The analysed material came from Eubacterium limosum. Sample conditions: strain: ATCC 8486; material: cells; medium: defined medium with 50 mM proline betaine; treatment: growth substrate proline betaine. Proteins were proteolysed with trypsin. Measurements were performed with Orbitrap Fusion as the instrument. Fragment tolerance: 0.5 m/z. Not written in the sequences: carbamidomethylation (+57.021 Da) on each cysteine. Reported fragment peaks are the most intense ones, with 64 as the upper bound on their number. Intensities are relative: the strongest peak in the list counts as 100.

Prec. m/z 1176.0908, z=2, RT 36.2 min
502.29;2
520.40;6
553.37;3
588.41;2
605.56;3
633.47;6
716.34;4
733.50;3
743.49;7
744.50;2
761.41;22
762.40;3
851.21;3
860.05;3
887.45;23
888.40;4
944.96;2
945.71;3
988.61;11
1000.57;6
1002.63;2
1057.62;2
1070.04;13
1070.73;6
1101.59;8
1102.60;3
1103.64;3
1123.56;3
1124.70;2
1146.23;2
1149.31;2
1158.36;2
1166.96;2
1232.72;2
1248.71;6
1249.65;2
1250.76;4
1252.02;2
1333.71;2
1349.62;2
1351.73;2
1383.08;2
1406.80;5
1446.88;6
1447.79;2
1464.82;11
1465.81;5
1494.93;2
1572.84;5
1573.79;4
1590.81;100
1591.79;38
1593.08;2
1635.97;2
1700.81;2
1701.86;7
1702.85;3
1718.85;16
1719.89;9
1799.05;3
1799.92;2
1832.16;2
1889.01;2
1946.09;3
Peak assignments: 553.37 [y5], 716.34 [y6], 887.45 [y8], 1000.57 [y9], 1101.59 [y10], 1248.71 [y11], 1406.80 [y13], 1590.81 [y15], 1718.85 [y16], 860.05 [y16^2+], 988.61 [y19^2+], 1070.04 [y20^2+], 520.40 [b5], 633.47 [b6], 761.41 [b7], 1002.63 [b10], 1103.64 [b11], 1250.76 [b12], 1351.73 [b13], 1464.82 [b14], 1635.97 [b16], 1799.05 [b17], 1946.09 [b18], 1572.84 [y15-18], 1700.81 [y16-18], 1701.86 [y16-17], 502.29 [b5-18], 743.49 [b7-18], 1232.72 [b12-18], 1333.71 [b13-18], 1446.88 [b14-18], 605.56 [a6], 733.50 [a7], 762.40 [b7 isotope], 888.40 [y8 isotope], 1102.60 [y10 isotope], 1249.65 [y11 isotope], 1465.81 [b14 isotope], 1591.79 [y15 isotope], 1702.85 [y16-17 isotope], 1719.89 [y16 isotope], 1799.92 [b17 isotope]
What it could be:
1. IVYSGIQPSGTFTIGNYFGAMK (0.99)
Calculated mass: 2350.1668 Da
Mass error: +0.1 ppm
Cleavages seen: 14 of 21
Precursor neutral mass: 2350.167 Da
Order not fixed by the main ion series: I1-V2, S4-G5, P8-S9, G15-N16, G19-K22